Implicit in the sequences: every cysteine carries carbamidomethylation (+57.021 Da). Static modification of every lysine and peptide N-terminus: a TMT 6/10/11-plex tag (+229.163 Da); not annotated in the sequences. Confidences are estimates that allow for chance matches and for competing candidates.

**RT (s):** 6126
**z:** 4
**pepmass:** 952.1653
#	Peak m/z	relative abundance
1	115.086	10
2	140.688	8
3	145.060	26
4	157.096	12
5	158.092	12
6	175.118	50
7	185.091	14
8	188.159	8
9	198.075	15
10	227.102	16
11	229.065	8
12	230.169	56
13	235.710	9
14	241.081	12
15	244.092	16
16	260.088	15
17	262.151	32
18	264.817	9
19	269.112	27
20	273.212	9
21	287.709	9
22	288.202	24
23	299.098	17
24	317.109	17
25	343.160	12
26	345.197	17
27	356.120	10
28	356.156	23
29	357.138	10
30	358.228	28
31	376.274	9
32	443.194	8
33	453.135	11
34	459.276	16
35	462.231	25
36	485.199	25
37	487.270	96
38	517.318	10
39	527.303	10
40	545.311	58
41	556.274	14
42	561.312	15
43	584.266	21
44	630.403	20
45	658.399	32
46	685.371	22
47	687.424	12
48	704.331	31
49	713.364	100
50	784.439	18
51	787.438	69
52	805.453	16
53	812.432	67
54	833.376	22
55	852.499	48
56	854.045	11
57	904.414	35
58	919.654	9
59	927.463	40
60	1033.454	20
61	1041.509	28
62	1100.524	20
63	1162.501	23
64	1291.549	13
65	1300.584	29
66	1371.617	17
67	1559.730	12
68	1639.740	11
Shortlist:
1) QEPEVN(deam)GGSGDAVPSGNEVSENMEEEAENQAESR (confidence 0.98)
Mods: deamidation on N6; Molecular formula: C148[13C]4H238N43[15N]O68S; Monoisotopic mass: 3804.6343 Da; Matched intensity: 62%; Bonds covered: 17 of 33; Protein match: Nuclear autoantigenic sperm protein (NASP, P49321); Position in protein: 737-770
Peak identities: b4 = 713.36 | b2 = 487.27 | b5 = 812.43 | cleaved tag = 230.17 | y1 = 175.12 | b6 = 927.46 | y8 = 904.41 | y2 = 262.15 | y6 = 704.33 | b11 = 1300.58 | b1 = 358.23 | b8 = 1041.51 | int GS = 145.06 | int PSGNE = 485.20 | y4 = 462.23 | int PSGN = 356.16 | y10 = 1162.50 | y7 = 833.38 | a4 = 685.37 | int PSGNEV = 584.27 | y9 = 1033.45 | a5 = 784.44 | int N(deam)GGS = 317.11 | b12 = 1371.62 | int EP = 227.10 | a2 = 459.28 | int NE = 244.09 | int SGD = 260.09 | int PS = 185.09 | y11 = 1291.55 | y1-NH3 = 158.09 | int NEV = 343.16 | int PS-CO = 157.10

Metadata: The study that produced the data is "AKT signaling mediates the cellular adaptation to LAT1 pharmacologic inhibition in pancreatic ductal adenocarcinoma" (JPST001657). Sampled organism(s): Homo sapiens. Conditions of this sample: strain: MIA PaCa-2; material: cells. Proteolysis was carried out with trypsin. Data were collected on Q Exactive.